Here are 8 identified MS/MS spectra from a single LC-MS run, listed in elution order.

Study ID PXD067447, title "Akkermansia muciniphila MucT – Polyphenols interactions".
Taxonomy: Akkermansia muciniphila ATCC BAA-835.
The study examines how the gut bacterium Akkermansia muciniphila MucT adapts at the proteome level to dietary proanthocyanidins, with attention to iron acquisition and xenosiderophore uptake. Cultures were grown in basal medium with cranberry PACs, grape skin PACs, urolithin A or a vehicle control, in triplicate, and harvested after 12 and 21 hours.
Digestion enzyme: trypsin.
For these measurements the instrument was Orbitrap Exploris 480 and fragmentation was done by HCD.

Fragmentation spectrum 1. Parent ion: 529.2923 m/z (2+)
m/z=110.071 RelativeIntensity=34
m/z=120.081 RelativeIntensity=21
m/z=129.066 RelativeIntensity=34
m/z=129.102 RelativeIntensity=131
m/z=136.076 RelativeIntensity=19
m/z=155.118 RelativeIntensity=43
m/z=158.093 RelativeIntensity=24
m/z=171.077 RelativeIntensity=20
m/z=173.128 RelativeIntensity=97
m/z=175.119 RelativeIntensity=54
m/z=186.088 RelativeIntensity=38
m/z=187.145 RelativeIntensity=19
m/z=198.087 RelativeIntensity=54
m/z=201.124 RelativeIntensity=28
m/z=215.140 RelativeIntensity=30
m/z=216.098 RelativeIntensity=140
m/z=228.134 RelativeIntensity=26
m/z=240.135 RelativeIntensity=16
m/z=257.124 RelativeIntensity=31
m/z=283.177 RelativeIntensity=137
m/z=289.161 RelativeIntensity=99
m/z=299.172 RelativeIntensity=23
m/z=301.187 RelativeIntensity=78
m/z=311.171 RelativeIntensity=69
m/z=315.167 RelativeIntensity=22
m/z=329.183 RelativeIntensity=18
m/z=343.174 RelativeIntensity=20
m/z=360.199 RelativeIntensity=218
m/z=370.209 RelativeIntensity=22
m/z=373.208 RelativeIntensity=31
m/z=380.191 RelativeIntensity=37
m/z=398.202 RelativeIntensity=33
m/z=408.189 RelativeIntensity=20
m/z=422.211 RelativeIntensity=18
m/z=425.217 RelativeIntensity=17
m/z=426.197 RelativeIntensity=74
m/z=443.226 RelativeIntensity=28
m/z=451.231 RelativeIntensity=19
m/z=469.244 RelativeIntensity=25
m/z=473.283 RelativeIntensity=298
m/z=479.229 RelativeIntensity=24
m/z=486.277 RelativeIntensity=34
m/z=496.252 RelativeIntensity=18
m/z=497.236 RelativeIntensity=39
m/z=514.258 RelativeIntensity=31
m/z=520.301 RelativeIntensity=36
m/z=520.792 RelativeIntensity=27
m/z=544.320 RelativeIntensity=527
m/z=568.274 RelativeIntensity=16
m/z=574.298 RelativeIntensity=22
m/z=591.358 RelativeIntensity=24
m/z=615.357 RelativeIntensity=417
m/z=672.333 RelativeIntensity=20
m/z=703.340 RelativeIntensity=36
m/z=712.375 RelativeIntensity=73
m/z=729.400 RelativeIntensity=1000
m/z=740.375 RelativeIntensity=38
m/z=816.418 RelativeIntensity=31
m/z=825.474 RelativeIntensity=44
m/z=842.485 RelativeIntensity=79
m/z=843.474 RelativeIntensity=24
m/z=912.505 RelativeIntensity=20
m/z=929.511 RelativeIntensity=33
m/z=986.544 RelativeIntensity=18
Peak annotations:
129.066  b2
158.093  y1-17
173.128  SI-28 internal
175.119  y1
186.088  NA internal
198.087  b3-18
201.124  SI internal
216.098  b3
228.134  IN internal
257.124  NAA internal
289.161  y3
299.172  INA internal
301.187  a4
311.171  b4-18
315.167  SIN internal
329.183  b4
343.174  y4-17
360.199  y4
370.209  INAA internal
425.217  b5-18
426.197  b5-17
443.226  b5
473.283  y5
496.252  b6-18
497.236  b6-17
514.258  b6
544.320  y6
568.274  b7-17
615.357  y7
712.375  y8-17
729.400  y8
842.485  y9
929.511  y10
986.544  y11
Assignment: AGSINAALAGGR
How sure: confident

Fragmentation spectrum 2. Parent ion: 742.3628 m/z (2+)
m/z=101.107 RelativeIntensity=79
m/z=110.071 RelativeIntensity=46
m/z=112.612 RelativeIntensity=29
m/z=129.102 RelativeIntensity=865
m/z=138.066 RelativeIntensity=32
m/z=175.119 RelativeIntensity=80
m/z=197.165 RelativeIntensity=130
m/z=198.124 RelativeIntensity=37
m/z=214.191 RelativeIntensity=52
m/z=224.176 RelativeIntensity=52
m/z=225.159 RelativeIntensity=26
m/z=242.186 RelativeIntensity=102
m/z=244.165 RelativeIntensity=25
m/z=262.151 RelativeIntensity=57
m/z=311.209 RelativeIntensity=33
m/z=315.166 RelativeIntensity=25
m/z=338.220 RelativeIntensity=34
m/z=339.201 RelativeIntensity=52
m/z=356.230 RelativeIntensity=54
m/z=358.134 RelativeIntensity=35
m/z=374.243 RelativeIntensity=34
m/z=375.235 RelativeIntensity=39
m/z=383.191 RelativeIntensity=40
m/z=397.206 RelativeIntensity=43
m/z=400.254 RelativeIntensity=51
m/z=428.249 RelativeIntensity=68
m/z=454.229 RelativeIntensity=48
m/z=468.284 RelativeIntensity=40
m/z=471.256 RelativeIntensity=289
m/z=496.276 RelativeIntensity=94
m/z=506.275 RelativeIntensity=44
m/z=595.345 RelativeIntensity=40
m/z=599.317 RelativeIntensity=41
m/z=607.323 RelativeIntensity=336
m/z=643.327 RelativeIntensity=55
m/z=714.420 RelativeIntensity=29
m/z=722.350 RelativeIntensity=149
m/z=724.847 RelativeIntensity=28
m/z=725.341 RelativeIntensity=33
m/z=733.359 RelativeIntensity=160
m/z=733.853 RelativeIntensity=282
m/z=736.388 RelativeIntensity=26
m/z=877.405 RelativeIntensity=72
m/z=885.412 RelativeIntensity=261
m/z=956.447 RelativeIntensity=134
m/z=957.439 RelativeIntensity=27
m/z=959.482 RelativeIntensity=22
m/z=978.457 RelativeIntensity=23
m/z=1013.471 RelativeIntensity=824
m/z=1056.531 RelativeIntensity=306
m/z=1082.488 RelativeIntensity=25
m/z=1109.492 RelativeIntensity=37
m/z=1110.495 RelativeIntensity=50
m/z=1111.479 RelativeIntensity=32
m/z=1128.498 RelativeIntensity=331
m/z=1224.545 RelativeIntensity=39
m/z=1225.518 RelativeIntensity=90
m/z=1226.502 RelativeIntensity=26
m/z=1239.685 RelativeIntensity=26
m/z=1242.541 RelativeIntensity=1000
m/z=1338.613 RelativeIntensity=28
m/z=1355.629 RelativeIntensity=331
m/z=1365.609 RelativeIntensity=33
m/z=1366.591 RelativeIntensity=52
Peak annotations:
101.107  a1
175.119  y1
214.191  a2
224.176  b2-18
225.159  b2-17
242.186  b2
262.151  y2
338.220  b3-18
339.201  b3-17
356.230  b3
358.134  NDGA internal
375.235  y3
454.229  b4-17
471.256  b4
506.275  y4
599.317  b6
607.323  y5
722.350  y6
733.359  parent-18^2
733.853  parent-17^2
877.405  b8
885.412  y7
956.447  y8
978.457  b9
1013.471  y9
1109.492  b10
1110.495  y10-18
1111.479  y10-17
1128.498  y10
1225.518  y11-17
1242.541  y11
1355.629  y12
Assignment: KINDGAYDTMISR
How sure: confident

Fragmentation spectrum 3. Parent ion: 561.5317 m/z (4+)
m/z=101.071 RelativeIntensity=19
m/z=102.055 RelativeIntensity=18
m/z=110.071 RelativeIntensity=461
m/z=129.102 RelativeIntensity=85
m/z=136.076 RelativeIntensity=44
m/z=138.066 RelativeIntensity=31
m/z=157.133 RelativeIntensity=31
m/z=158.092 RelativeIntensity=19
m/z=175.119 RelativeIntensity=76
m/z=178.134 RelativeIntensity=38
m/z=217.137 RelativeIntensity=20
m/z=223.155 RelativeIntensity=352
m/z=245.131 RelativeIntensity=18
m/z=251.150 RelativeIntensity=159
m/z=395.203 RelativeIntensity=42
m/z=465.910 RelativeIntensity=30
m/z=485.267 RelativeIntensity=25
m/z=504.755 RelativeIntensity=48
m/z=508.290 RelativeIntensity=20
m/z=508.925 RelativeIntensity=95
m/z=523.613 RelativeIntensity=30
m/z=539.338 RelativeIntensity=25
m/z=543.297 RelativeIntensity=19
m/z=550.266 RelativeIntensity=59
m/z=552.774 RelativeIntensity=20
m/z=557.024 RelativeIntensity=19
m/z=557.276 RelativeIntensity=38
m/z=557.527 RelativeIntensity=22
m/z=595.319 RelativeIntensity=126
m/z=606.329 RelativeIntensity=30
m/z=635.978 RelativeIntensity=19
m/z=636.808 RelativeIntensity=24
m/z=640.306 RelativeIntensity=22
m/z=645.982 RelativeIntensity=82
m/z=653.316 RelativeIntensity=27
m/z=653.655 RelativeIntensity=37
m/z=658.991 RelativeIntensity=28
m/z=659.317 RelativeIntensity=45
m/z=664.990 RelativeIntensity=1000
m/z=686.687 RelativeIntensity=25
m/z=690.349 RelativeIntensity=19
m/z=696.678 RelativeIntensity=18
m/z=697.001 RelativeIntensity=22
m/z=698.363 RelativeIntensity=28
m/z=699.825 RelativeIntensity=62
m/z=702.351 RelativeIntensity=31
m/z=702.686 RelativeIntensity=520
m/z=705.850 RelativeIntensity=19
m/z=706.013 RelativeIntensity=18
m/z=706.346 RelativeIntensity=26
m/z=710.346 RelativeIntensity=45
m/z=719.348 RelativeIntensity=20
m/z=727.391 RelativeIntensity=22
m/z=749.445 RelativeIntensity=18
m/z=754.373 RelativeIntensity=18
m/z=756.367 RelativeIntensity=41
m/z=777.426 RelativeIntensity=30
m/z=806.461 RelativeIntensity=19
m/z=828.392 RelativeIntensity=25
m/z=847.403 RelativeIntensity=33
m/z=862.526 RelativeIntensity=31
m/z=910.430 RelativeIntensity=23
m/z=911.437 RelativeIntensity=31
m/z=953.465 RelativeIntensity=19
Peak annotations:
101.071  immonium Q
102.055  immonium E
110.071  immonium H
136.076  immonium Y
158.092  y1-17
175.119  y1
217.137  ML-28 internal
223.155  a2
245.131  ML internal
251.150  b2
395.203  y3
465.910  y11^3
508.290  y4
508.925  y12^3
550.266  b14^3
557.024  parent-18^4
557.276  parent-17^4
557.527  parent-17^4 M+1
595.319  y5
635.978  b17^3
636.808  b11-17^2
645.982  y16^3
664.990  y17^3
698.363  y11^2
702.686  y18^3
710.346  y6
719.348  b7
754.373  y12-17^2
847.403  y14-17^2
911.437  y15-17^2
953.465  b17^2
Assignment: HIGPQGEERREMLDSLGYR
How sure: confident

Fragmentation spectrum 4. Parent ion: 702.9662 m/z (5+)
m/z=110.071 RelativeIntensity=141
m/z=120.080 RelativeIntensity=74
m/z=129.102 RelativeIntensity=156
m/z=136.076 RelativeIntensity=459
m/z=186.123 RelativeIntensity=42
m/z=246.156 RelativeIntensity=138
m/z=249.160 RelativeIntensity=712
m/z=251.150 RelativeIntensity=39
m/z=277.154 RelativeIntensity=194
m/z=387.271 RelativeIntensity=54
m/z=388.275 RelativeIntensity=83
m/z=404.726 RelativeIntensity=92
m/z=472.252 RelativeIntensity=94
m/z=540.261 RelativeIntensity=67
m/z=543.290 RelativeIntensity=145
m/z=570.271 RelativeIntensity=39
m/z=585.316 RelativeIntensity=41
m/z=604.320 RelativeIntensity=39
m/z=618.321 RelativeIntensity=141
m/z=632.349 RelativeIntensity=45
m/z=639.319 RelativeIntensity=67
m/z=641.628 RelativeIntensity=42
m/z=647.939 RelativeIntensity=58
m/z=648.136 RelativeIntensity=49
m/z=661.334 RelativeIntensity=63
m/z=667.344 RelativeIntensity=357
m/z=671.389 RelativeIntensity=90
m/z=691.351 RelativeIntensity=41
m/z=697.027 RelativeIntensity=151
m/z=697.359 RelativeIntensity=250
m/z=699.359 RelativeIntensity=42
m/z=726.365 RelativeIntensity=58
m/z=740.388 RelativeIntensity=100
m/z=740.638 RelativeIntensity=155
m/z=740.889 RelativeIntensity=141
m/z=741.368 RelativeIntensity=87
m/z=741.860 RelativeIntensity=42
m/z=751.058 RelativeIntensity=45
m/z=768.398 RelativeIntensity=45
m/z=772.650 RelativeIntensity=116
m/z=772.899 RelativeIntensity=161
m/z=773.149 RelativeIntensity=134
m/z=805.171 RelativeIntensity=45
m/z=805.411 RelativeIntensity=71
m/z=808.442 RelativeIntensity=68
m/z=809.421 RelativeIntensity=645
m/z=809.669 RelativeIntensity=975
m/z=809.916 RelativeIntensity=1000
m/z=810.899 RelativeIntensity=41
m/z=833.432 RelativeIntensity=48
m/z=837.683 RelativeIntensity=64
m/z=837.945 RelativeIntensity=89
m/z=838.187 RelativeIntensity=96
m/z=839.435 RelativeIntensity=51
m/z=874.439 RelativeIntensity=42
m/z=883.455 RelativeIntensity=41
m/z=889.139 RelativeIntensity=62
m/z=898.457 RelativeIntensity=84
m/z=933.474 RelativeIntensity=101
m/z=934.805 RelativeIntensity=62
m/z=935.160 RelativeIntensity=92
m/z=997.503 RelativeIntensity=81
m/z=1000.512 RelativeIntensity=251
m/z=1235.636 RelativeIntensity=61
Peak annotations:
110.071  immonium H
120.080  immonium F
136.076  immonium Y
246.156  y2
249.160  a2
277.154  b2
404.726  y7^2
472.252  y4
540.261  y14^3
543.290  y5
618.321  y28^5
632.349  y11^2
667.344  y18^3
671.389  y6
691.351  b6-18
699.359  parent-18^5
741.368  y13^2
808.442  y7
833.432  b15^2
889.139  y24^3
934.805  y25^3
1000.512  y18^2
Assignment: YIFEGVHGVMKHLPGVKHCDVNIEHKAPEAR
How sure: fairly confident

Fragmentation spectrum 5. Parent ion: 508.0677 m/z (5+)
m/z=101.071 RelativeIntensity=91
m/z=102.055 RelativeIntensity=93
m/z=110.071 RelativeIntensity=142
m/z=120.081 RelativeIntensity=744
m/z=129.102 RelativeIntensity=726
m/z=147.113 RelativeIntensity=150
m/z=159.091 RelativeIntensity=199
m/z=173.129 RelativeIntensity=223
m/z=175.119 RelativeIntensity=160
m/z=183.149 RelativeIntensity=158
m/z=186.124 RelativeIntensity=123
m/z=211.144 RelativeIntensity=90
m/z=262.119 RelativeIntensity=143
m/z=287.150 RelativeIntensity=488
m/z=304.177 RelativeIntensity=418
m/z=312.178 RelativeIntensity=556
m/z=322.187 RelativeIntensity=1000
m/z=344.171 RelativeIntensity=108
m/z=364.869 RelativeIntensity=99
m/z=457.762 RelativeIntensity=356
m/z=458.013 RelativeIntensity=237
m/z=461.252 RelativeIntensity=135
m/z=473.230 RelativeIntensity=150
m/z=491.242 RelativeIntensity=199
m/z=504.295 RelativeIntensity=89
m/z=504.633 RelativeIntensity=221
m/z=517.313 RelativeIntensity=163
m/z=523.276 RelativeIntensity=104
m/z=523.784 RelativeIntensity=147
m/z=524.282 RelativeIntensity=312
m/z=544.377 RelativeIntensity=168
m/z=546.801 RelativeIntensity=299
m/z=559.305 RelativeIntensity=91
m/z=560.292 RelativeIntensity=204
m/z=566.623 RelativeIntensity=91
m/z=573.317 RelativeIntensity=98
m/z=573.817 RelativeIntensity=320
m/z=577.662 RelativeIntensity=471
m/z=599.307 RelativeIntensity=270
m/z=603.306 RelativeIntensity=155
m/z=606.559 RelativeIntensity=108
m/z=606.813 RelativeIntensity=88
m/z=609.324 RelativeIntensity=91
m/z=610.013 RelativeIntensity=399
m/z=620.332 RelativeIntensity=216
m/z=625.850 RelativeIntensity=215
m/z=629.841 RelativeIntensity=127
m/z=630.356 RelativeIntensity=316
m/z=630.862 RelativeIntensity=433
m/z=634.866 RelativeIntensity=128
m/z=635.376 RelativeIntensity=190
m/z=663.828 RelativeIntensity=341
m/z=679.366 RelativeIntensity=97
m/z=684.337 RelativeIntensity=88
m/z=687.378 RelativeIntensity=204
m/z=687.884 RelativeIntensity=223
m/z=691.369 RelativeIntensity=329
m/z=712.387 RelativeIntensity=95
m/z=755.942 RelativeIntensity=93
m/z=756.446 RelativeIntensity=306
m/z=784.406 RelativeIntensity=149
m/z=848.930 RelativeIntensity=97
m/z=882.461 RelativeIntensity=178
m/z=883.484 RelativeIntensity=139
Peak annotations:
101.071  immonium Q
102.055  immonium E
110.071  immonium H
159.091  immonium W
175.119  y1
312.178  y2
461.252  y11^3
523.276  y12^3
599.307  b6
625.850  y10^2
691.369  y11^2
712.387  b7
784.406  y12^2
848.930  y13^2
Assignment: IGKEGNLQEWMIDRIPKTDHR
How sure: fairly confident

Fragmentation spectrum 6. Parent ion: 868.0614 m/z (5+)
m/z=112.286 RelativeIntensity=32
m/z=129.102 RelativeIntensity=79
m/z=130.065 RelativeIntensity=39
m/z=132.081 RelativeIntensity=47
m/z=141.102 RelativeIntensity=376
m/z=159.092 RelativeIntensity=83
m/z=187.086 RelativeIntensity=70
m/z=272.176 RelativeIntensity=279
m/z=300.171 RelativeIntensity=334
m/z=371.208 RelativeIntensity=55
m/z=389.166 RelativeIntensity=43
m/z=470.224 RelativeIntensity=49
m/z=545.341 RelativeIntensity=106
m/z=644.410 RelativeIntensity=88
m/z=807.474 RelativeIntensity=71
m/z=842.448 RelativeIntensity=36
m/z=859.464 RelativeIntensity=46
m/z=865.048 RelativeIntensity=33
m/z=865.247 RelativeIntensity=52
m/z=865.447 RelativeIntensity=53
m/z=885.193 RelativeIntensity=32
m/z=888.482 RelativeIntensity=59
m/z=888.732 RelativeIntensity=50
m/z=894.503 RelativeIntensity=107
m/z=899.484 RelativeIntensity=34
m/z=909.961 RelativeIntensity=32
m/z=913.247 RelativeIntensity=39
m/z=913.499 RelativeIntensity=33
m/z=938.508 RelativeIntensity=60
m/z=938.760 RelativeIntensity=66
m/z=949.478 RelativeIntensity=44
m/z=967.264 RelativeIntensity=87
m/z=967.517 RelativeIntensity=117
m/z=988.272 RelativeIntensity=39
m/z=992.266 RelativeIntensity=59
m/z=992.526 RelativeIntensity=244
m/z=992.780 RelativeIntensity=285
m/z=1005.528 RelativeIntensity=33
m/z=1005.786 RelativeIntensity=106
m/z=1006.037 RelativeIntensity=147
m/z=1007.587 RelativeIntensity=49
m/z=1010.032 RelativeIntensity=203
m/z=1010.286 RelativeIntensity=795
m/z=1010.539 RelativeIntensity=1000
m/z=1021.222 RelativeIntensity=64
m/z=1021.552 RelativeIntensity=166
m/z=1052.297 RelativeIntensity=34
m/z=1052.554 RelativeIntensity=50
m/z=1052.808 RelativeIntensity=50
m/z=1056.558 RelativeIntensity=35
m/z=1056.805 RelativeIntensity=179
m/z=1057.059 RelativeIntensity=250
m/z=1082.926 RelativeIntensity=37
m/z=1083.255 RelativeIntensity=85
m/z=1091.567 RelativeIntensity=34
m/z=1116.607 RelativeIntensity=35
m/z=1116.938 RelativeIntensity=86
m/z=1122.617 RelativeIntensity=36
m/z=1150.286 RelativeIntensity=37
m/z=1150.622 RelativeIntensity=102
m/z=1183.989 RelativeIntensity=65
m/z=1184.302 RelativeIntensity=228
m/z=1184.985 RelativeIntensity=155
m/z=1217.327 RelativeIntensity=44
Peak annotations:
159.092  immonium W
272.176  a2
300.171  b2
371.208  b3
545.341  y5
644.410  y6
807.474  y7
894.503  y8
1007.587  y9
1021.222  y28^3
1021.552  y28^3 M+1
1082.926  y30^3
1083.255  y30^3 M+1
1116.607  y31^3
1116.938  y31^3 M+1
1122.617  y10
1150.286  y32^3
1150.622  y32^3 M+1
Assignment: IWATDTVTTTGKPAALTLKPDRNEIKGDGYDLSYVTVAVR
How sure: fairly confident

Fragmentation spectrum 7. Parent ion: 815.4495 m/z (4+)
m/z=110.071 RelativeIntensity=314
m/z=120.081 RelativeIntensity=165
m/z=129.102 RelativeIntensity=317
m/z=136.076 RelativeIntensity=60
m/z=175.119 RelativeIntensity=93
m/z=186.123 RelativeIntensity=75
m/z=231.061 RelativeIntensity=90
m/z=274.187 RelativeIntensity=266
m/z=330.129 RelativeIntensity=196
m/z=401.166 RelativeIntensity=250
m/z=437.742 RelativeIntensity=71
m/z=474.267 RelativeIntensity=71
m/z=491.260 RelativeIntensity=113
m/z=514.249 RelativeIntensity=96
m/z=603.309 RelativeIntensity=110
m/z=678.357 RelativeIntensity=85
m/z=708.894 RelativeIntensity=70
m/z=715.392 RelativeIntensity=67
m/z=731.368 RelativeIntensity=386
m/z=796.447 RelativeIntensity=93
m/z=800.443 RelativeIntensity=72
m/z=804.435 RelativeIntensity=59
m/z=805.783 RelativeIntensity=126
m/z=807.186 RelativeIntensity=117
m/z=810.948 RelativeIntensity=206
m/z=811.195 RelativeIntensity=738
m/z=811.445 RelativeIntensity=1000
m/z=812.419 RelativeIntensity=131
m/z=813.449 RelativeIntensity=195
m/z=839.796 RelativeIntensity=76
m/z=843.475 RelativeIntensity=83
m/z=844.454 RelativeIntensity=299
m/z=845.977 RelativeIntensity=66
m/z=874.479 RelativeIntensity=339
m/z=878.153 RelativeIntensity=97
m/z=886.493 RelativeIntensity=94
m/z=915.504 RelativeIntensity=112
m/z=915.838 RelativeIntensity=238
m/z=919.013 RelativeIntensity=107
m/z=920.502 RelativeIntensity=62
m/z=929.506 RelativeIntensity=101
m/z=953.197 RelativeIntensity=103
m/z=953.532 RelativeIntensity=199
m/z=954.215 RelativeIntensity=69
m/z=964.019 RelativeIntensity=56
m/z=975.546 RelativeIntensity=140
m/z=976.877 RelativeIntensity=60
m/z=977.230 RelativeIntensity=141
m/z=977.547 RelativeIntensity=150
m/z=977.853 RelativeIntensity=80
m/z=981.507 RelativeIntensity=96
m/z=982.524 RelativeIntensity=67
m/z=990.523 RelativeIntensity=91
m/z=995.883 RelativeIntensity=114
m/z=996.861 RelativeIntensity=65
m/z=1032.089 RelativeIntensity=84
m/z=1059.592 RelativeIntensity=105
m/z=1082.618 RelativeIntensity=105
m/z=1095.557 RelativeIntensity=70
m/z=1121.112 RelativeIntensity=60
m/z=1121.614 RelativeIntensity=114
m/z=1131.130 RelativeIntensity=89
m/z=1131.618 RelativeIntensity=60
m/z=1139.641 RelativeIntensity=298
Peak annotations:
110.071  immonium H
120.081  immonium F
175.119  y1
274.187  y2
330.129  EAE internal
474.267  y4
491.260  y8^2
603.309  y5
731.368  y6
805.783  b21^3
810.948  parent-18^4
811.195  parent-17^4
811.445  parent-17^4 M+1
812.419  b7
843.475  b22^3
844.454  y7
919.013  b16^2
975.546  b17^2
981.507  y8
982.524  b9
995.883  b26^3
1032.089  b18^2
1082.618  b19^2
1095.557  y9
1131.130  b20-17^2
1139.641  b20^2
Assignment: QAIDRLDGLVPRQNIFILTNHLQEAEVR
How sure: fairly confident

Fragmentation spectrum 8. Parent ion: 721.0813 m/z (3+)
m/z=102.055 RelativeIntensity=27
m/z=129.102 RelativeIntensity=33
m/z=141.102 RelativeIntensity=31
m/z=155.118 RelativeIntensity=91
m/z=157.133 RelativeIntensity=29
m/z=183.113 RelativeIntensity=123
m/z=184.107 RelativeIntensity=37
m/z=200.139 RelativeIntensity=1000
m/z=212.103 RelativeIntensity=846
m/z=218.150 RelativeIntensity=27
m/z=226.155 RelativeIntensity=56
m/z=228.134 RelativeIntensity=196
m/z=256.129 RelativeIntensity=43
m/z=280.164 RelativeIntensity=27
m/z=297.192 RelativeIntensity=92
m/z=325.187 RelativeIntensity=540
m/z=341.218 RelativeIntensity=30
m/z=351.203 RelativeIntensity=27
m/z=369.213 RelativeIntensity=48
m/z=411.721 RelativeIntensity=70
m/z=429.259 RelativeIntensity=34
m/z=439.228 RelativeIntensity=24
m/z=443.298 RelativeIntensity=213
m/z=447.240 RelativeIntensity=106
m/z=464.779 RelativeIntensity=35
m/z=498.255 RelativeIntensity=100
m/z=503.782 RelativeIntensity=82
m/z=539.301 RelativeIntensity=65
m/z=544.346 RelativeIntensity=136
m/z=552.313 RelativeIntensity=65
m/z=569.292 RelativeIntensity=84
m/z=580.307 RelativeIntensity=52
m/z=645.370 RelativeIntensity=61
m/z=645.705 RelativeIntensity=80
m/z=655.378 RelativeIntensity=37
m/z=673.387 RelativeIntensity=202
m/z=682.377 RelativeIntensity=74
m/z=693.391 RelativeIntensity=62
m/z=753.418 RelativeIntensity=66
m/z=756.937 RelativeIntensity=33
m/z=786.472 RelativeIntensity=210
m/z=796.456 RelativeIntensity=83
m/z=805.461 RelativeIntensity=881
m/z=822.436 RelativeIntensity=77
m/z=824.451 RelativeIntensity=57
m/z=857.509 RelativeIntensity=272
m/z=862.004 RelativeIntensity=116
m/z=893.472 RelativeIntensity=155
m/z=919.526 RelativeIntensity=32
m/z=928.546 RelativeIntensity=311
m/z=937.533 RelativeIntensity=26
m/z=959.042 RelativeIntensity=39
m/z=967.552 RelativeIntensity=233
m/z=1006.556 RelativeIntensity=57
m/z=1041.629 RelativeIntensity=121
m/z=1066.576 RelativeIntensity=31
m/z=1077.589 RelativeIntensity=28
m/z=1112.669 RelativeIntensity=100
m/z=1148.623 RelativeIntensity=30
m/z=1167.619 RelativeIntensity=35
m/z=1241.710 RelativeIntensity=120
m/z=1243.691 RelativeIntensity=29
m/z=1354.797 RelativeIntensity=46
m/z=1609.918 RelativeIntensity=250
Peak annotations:
102.055  immonium E
129.102  y1-18
184.107  PN-28 internal
200.139  a2
212.103  PN internal
218.150  y2
226.155  PK internal
228.134  b2
256.129  PGT internal
297.192  a3
325.187  b3
369.213  IPGT internal
429.259  y8^2
439.228  b4
443.298  y4
464.779  y9^2
498.255  PGTIE internal
544.346  y5
552.313  b5
569.292  PGTIEA internal
580.307  PNIPGT internal
645.370  y19^3
645.705  y19^3 M+1
655.378  y6-18
673.387  y6
756.937  y15^2
786.472  y7
796.456  y16-18^2
805.461  y16^2
857.509  y8
862.004  y17^2
928.546  y9
959.042  y19-17^2
967.552  y19^2
1041.629  y10
1112.669  y11
1241.710  y12
1354.797  y13
1609.918  y16
Assignment: NLPNIPGTIEALAALETPKAK
How sure: confident